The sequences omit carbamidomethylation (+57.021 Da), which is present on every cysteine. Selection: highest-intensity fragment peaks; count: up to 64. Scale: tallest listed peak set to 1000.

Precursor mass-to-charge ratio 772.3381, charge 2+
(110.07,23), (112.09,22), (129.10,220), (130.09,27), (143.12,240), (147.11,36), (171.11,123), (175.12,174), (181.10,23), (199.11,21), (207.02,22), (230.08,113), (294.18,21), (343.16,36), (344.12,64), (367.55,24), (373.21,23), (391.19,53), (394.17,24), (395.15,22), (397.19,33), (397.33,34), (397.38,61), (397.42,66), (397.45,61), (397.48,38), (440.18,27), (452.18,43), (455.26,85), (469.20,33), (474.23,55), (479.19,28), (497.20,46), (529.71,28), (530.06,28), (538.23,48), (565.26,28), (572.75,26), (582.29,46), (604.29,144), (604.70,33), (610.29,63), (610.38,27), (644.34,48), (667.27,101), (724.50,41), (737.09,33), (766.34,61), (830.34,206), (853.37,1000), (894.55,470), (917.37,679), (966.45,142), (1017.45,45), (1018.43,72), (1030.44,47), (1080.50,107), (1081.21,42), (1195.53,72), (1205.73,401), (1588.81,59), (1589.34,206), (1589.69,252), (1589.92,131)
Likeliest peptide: GLNDNISYEM(+15.99)TDR (99%)
PTMs: oxidation on M10
Elemental formula: C62H98N18O26S
Theoretical neutral mass: 1542.6620 Da
Matched intensity: 51%
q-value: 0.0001
Measured neutral mass: 1542.662 Da
Fragment matches: 853.37 [y7-CH4SO], 917.37 [y7], 143.12 [a2], 830.34 [y6], 175.12 [y1], 966.45 [y8-CH4SO], 171.11 [b2], 1080.50 [y9-CH4SO], 667.27 [y5], 1195.53 [y10-CH4SO], 344.12 [internal-NDN], 610.29 [b6-NH3], 766.34 [y6-CH4SO], 474.23 [y4-CH4SO], 391.19 [y3], 538.23 [y4], 1030.44 [y8], 497.20 [b5-NH3], 343.16 [internal-LND], 572.75 [y9^2], 112.09 [R-NH3 immonium]

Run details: Biological source: Schistosoma mansoni. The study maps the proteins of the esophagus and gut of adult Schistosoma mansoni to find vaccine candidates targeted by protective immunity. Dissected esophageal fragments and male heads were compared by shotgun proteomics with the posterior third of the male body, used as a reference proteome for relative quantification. The protein sample was treated with trypsin for digestion.